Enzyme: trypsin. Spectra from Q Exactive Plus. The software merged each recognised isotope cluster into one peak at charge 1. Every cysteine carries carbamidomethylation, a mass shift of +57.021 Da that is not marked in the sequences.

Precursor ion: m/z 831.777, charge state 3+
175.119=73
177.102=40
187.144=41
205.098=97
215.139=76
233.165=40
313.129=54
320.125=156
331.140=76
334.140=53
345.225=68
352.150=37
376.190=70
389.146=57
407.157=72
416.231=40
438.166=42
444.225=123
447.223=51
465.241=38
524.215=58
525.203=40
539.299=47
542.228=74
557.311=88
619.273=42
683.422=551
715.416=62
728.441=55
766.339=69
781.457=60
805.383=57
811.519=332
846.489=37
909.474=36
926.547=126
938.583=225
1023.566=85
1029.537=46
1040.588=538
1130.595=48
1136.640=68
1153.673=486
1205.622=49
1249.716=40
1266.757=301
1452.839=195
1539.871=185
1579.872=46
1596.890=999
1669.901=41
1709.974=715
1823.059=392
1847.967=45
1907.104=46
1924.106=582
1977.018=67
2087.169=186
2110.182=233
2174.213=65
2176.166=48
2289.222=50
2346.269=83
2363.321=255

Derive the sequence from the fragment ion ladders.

The neutral mass calculated from the precursor m/z 831.777 and charge 3+ is 2492.309 Da.

y series, read from the C-terminus, starting from water plus a proton (19.018):
y1 175.119: +156.101 = R
y3 345.225: +170.106 = a gap, perhaps A + V, or G + L/I
y? 683.422: +338.197 = residues left unassigned
y? 811.519: +128.097 = K
y? 926.547: +115.028 = D
y? 1040.588: +114.041 = N
y? 1153.673: +113.085 = L/I
y? 1266.757: +113.084 = L/I
y? 1452.839: +186.082 = W
y? 1539.871: +87.032 = S
y? 1596.890: +57.019 = G
y? 1709.974: +113.084 = L/I
y? 1823.059: +113.085 = L/I
y? 1924.106: +101.047 = T
y? 2087.169: +163.063 = Y
y? 2174.213: +87.044 = S
y? 2289.222: +115.009 = D
From the last y ion to the intact peptide (MH+): 204.09 = a gap, perhaps F + G

The b ions, taken from the N-terminus, build up from a proton (1.007):
b2 205.098: +204.091 = a gap, perhaps F + G
b3 320.125: +115.027 = D
b4 407.157: +87.032 = S

Partial sequence: (204.091 Da)DSYTLLGSWLLNDK(338.197 Da)(170.106 Da)R. Any L could be I.

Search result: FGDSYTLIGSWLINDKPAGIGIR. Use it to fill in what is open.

FG accounts for the 204.091 gap (calc. 204.090).
PAGI accounts for the 338.197 gap (calc. 338.195).
GI accounts for the 170.106 gap (calc. 170.106).
Peptide mass: 2492.306 Da (calculated).

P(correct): 99%
Peak assignments: 175.119 [y_1] | 345.225 [y_3] | 683.422 [y_7] | 811.519 [y_8] | 926.547 [y_9] | 1040.588 [y_10] | 1153.673 [y_11] | 1266.757 [y_12] | 1452.839 [y_13] | 1539.871 [y_14] | 1596.890 [y_15] | 1709.974 [y_16] | 1823.059 [y_17] | 1924.106 [y_18] | 2087.169 [y_19] | 2174.213 [y_20] | 2289.222 [y_21] | 2346.269 [y_22] | 205.098 [b_2] | 320.125 [b_3] | 407.157 [b_4] | 1023.566 [y_10-NH3] | 1136.640 [y_11-NH3] | 1579.872 [y_15-NH3] | 846.489 [y_16-H2O++] | 389.146 [b_4-H2O] | 766.339 [b_7-H2O] | 177.102 [a_2] | 187.144 [int(TL-CO)] | 215.139 [int(TL)] | 313.129 [int(GSW-H2O)] | 331.140 [int(GSW)] | 334.140 [int(SYT-H2O)] | 352.150 [int(SYT)] | 444.225 [int(IGSW)]